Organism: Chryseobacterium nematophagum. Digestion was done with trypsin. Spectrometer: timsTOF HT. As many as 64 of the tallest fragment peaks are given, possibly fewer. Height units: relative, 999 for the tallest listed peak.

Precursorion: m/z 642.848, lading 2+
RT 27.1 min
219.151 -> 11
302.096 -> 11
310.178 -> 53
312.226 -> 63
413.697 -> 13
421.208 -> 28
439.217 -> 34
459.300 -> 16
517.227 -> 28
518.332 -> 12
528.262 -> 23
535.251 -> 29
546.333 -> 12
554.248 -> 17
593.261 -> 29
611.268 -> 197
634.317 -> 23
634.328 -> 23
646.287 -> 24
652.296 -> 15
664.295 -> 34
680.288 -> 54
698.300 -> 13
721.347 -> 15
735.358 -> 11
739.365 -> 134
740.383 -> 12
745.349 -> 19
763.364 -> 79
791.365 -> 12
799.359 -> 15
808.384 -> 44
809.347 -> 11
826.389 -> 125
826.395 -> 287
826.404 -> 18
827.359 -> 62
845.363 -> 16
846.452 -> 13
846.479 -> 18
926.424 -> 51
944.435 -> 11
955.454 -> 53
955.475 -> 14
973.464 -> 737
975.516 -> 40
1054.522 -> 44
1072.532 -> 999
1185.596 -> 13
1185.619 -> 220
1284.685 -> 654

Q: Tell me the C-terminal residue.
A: Lysine, i.e. K.

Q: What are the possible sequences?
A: VIVFSKGDEYK, 99%

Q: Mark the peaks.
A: 310.178 y_2 | 439.217 y_3 | 554.248 y_4 | 611.268 y_5 | 739.365 y_6 | 826.395 y_7 | 413.697 y_7^2 | 973.464 y_8 | 1072.532 y_9 | 1185.619 y_10 | 312.226 b_3 | 459.300 b_4 | 546.333 b_5 | 846.479 b_8 | 975.516 b_9 | 421.208 y_3-H2O | 593.261 y_5-H2O | 721.347 y_6-H2O | 808.384 y_7-H2O | 955.454 y_8-H2O | 1054.522 y_9-H2O | 528.262 y_9-NH3^2 | 518.332 a_5 | 634.328 parent-NH3^2 | 1284.685 parent | 302.096 int(GDE)